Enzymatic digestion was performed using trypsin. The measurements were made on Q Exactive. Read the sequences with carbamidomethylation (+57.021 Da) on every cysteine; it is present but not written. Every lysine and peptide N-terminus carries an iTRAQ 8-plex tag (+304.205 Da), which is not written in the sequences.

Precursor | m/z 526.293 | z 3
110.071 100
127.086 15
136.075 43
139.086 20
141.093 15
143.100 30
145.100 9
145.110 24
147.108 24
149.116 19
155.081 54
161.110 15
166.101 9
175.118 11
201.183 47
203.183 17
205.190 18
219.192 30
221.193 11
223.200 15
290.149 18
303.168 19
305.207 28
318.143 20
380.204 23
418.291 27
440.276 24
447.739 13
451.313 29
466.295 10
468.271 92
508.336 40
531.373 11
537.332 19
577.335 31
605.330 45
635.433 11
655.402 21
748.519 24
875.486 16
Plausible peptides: {"YHPGYFGK": "firm"}
PTMs: only the fixed ones | Intensity explained: 57% | Cleavages seen: 7 of 7 | Residues the ladder does not order: none
Labelled peaks:
110.071: immonium H
468.271: b1
155.081: int. PG
605.330: b2
136.075: immonium Y
508.336: y2
577.335: a2
451.313: y1
305.207: tag ion
440.276: a1
380.204: b4++
655.402: y3
318.143: int. PGY
303.168: b2++
875.486: y5
127.086: int. PG-CO